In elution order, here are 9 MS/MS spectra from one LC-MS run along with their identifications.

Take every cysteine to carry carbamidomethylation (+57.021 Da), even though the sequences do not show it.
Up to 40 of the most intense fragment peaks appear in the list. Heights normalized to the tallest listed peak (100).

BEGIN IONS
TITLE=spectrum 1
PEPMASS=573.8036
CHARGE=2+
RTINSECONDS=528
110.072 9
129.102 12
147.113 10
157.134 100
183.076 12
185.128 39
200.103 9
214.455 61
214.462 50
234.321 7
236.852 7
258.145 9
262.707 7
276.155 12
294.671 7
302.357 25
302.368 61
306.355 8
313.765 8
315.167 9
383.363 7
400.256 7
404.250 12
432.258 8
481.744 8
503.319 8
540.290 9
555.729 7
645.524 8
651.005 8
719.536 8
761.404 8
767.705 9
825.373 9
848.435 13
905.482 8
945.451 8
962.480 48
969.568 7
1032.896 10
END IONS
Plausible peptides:
* ALNSEEVKEK: very high
Chemical formula: C48H83N13O19 | Precursor error: -0.1 ppm
Annotation:
a2: 157.134
y8: 962.480
b2: 185.128
y7: 848.435
y2: 276.155
y1-H2O: 129.102
y3: 404.250
y1: 147.113
int. LNS: 315.167
y2-H2O: 258.145
y8++: 481.744
y8-NH3: 945.451
y4: 503.319
y6: 761.404

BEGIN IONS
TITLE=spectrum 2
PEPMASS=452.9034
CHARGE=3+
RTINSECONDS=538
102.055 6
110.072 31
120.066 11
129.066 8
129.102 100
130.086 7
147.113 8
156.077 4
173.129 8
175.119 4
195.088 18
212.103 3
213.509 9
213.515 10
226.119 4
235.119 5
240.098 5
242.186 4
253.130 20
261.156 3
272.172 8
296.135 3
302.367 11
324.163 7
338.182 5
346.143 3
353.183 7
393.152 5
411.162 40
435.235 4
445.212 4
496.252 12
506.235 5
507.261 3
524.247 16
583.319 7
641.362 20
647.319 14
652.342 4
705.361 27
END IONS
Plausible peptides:
* HGTDIKPTM[+15.9949]VNK: very high
Chemical formula: C57H97N17O19S | Precursor error: +1.2 ppm | Protein: Cytochrome c oxidase subunit 2 (coxB, A0A2S6EUF6)
Annotation:
y1-H2O: 129.102
b4: 411.162
imm. H: 110.072
y6: 705.361
y6-CH4SO: 641.362
b2: 195.088
b5: 524.247
a5: 496.252
y1: 147.113
y1-NH3: 130.086
y6++: 353.183
b5-H2O: 506.235
b4-H2O: 393.152
b6: 652.342
int. PTM[+15.9949]V: 445.212
int. PTM[+15.9949]: 346.143
b3: 296.135
y2: 261.156
y4: 507.261

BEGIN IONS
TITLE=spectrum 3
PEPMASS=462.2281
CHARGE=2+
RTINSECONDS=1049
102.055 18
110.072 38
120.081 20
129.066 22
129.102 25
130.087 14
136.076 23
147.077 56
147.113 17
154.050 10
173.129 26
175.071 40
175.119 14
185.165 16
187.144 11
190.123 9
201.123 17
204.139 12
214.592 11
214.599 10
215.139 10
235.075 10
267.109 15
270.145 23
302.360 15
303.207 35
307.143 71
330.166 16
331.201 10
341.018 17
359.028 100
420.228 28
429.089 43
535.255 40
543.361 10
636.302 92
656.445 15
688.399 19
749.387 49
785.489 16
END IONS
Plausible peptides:
* SSLTDICK: very high
Chemical formula: C37H66N10O15S | Precursor error: -1.4 ppm
Annotation:
y5: 636.302
y2: 307.143
a2: 147.077
y6: 749.387
y4: 535.255
b2: 175.071
y3: 420.228
int. SL-CO: 173.129
y1-H2O: 129.102
b3-H2O: 270.145
int. SL: 201.123
y1: 147.113
int. LTD: 330.166
y1-NH3: 130.087
int. LT-CO: 187.144
int. LT: 215.139

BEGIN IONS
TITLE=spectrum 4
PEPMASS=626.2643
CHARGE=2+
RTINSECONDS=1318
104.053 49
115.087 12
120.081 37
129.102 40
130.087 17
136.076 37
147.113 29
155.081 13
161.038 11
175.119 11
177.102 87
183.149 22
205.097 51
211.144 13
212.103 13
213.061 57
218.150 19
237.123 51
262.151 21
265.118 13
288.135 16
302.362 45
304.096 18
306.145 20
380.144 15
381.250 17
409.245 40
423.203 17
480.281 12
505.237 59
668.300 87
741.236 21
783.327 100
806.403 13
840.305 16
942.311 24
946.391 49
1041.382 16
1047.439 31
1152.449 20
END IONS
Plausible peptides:
* GFTYDYGGESR: high
Chemical formula: C55H74N14O20 | Precursor error: -5.1 ppm
Annotation:
y7: 783.327
a2: 177.102
y6: 668.300
y5: 505.237
b2: 205.097
int. TY-CO: 237.123
y8: 946.391
imm. Y: 136.076
imm. F: 120.081
y9: 1047.439
y2: 262.151
b3: 306.145
b3-H2O: 288.135
int. TYD: 380.144
int. TY: 265.118
y1: 175.119

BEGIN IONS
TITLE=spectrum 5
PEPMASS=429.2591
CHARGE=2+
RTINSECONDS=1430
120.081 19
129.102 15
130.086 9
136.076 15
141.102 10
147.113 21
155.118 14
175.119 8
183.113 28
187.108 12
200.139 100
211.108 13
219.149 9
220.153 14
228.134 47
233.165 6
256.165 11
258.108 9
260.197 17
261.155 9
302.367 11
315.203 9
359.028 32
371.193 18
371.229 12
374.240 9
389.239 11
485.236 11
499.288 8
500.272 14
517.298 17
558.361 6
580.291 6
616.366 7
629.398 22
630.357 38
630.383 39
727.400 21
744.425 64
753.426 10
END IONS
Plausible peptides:
* INIQELK: high
Chemical formula: C38H68N10O12 | Precursor error: +2.1 ppm
Annotation:
a2: 200.139
y6: 744.425
b2: 228.134
y5: 630.383
y1: 147.113
y6-NH3: 727.400
int. IQE: 371.193
y4: 517.298
y2: 260.197
y1-H2O: 129.102
y4-NH3: 500.272
b2-NH3: 211.108
y3-H2O: 371.229
y3: 389.239
int. NIQE: 485.236
y1-NH3: 130.086
int. QE: 258.108
y4-H2O: 499.288

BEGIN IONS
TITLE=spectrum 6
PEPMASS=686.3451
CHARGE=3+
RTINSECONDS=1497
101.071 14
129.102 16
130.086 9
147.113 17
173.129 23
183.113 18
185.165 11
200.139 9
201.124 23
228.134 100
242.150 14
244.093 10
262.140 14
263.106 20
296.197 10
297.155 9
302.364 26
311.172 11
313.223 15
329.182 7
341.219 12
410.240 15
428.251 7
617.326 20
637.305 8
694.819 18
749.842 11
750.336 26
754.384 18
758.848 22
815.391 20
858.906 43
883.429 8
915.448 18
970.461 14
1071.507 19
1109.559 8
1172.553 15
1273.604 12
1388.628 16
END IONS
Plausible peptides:
* AGVLSLQDTTTSEHGANLDK: very high
Chemical formula: C85H141N25O34 | Precursor error: +3.0 ppm | Protein: Coiled-coil-containing protein (NCTC12000_01719, A0A378K4P8)
Annotation:
b3: 228.134
y16++: 858.906
y14-NH3++: 750.336
int. LS-CO: 173.129
int. LS: 201.124
y14++: 758.848
y15++: 815.391
y6: 617.326
y10: 1071.507
int. LS-H2O: 183.113
y17++: 915.448
y13++: 694.819
y7: 754.384
y1: 147.113
y1-H2O: 129.102
y13: 1388.628
b5-H2O: 410.240
y11: 1172.553
a4: 313.223
a2: 101.071
int. LQ: 242.150
y2: 262.140
y9: 970.461
y12: 1273.604
b4: 341.219
y14-H2O++: 749.842
int. SLQ-H2O: 311.172
int. QD: 244.093
a3: 200.139
y1-NH3: 130.086
y8: 883.429
y12++: 637.305
int. SLQ: 329.182
b5: 428.251

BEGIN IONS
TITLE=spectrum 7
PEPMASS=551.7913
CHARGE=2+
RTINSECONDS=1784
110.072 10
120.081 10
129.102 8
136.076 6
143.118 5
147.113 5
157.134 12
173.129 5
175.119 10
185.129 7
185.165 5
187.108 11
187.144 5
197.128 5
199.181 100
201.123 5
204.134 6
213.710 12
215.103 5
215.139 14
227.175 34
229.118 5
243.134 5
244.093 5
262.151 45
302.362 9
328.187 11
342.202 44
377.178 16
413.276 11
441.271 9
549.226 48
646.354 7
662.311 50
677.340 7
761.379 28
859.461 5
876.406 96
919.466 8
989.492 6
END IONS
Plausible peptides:
* LIDVLGDDSR: very high
Chemical formula: C46H79N13O18 | Precursor error: +1.3 ppm | Protein: Histidine--tRNA ligase (hisS, Q5ZV96)
Annotation:
a2: 199.181
y8: 876.406
y6: 662.311
y5: 549.226
y2: 262.151
b3: 342.202
b2: 227.175
y7: 761.379
y3: 377.178
int. IDV: 328.187
int. DV-CO: 187.108
a4: 413.276
y1: 175.119
b4: 441.271
y9: 989.492
int. ID: 229.118
int. ID-CO: 201.123
int. DV: 215.103

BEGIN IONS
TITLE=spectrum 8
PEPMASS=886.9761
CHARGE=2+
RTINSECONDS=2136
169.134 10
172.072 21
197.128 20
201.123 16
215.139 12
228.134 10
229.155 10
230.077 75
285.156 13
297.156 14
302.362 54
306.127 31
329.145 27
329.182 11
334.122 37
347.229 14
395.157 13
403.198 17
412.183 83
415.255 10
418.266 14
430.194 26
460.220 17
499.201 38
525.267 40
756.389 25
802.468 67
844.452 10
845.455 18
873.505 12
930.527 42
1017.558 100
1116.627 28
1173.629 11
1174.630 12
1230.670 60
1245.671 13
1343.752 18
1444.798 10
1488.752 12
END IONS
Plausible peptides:
* DNVTINVSGAPSSLASLK: very high
Chemical formula: C75H129N21O28 | Precursor error: +3.4 ppm
Annotation:
y11: 1017.558
b4-H2O: 412.183
b2: 230.077
y8: 802.468
y13: 1230.670
y10: 930.527
b5-H2O: 525.267
y12: 1116.627
b3: 329.145
b4: 430.194
b7: 756.389
int. TI-H2O: 197.128
y14: 1343.752
int. VT: 201.123
y4: 418.266
y3: 347.229
y9: 873.505
int. TI: 215.139
int. TIN: 329.182
int. IN: 228.134
y15: 1444.798

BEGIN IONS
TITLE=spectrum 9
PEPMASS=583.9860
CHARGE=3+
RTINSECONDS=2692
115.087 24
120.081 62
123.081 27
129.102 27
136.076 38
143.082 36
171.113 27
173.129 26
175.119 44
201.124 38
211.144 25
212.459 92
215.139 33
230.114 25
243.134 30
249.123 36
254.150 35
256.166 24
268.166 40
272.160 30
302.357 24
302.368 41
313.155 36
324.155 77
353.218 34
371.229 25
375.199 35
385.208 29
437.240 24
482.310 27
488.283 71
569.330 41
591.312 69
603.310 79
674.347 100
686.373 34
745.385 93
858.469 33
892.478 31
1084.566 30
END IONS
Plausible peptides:
* AALELAPPELAADIAER: very high
Chemical formula: C77H128N20O26 | Precursor error: +3.0 ppm | Protein: Cell shape-determining protein MreB (mreB_1, A0A0C9N220)
Annotation:
y6: 674.347
y7: 745.385
y5: 603.310
int. PPE: 324.155
y4: 488.283
y11++: 591.312
y1: 175.119
b6: 569.330
b2: 143.082
y3: 375.199
int. LE-CO: 215.139
y8: 858.469
b9: 892.478
int. LE: 243.134
y10: 1084.566
b4: 385.208
a2: 115.087
int. PPEL: 437.240
b3: 256.166

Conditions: This sample is of Legionella pneumophila origin. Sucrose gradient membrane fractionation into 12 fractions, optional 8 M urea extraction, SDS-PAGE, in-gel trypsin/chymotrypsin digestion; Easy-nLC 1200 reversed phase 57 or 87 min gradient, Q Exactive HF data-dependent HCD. Digest: trypsin. The fragmentation method was HCD.